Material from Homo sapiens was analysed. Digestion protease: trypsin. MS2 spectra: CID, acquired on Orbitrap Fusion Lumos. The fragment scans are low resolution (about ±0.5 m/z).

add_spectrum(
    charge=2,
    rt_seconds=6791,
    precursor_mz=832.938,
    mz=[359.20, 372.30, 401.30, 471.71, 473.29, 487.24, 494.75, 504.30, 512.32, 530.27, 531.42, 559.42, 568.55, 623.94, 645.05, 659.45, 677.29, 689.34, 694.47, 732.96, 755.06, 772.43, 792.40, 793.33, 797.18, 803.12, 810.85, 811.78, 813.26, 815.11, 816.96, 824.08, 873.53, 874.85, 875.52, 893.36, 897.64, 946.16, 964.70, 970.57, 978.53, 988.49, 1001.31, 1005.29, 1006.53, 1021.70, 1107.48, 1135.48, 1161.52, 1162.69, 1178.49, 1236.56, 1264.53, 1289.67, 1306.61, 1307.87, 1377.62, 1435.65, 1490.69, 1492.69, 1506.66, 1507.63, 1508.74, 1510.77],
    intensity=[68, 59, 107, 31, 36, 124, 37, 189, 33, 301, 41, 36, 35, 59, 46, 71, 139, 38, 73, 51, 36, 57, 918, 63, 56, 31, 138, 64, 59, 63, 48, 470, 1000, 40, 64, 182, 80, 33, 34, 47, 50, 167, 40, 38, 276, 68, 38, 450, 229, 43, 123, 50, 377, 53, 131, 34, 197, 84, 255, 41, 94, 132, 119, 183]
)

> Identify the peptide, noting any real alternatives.
(tmt)-EQW(kyn)DTIEELIR
Conf.: 90%

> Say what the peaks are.
359.20 → b1
401.30 → y3
487.24 → b2
494.75 → y8 2+
512.32 → y4-H2O
530.27 → y4
531.42 → y4 13C
677.29 → b3
772.43 → y6
792.40 → b4
793.33 → b4 13C
824.08 → precursor-H2O 2+
873.53 → y7
893.36 → b5
970.57 → y8-H2O
978.53 → a6
988.49 → y8
1006.53 → b6
1107.48 → a7
1135.48 → b7
1161.52 → y9-NH3
1162.69 → y9-NH3 13C
1178.49 → y9
1236.56 → a8
1264.53 → b8
1289.67 → y10-NH3
1306.61 → y10
1377.62 → b9
1490.69 → b10

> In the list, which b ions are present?
b1, b2, b3, b4, b5, b6, b7, b8, b9 and b10.